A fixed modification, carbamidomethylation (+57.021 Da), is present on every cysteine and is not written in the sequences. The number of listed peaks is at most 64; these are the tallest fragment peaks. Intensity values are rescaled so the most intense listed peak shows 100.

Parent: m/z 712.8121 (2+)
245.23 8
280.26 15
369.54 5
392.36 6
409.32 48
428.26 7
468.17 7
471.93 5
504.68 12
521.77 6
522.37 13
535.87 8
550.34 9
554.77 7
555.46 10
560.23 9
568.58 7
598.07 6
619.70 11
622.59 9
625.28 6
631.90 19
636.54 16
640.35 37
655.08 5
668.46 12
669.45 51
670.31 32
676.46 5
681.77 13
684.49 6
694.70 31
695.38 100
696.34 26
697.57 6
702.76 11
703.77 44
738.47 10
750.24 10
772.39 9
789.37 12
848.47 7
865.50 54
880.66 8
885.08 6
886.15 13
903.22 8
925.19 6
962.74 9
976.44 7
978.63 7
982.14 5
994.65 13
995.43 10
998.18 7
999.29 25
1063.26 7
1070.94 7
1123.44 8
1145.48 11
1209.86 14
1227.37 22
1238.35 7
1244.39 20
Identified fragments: 280.26 [y2 +VR[Label:13C(6)]], 409.32 [y3 +E], 522.37 [y4 +L], 636.54 [y5 +N], 865.50 [y7 +DN], 994.65 [y8 +E], 1123.44 [y9 +E], 684.49 [y11^2 +ED], 560.23 [b5], 789.37 [b7 +DN], 903.22 [b8 +N], 1145.48 [b10 +LE], 392.36 [y3-NH3], 848.47 [y7-NH3], 976.44 [y8-H2O], 703.77 [p-H2O^2]
Best match: GEDEEDNNLEVR[Label:13C(6)] (prob. 99%)
Modified residues: a heavy SILAC label on R12
Elemental formula: C49[13C]6H87N17O27
Theoretical neutral mass: 1423.6159 Da
Matched intensity: 29%
Cleavages seen: 8 of 11
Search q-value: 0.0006
Protein's organism: Mus musculus
Residues the ladder does not order: E2-D3, D6-N7, V11-R12

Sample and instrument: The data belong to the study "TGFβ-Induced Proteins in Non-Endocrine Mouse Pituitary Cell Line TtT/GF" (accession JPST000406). Biological source: Mus musculus. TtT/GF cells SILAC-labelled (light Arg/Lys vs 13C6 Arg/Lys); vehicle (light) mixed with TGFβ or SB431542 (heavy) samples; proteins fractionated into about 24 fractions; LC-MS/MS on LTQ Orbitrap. Experimental condition: strain: TtT/GF; material: cultured cells; silac mix: vehicle (light) and TGFβ (heavy); fraction: fraction 1. The enzyme used for digestion was trypsin. The instrument in this experiment was LTQ Orbitrap. Fragments were measured at unit resolution, so match them within 0.5 m/z.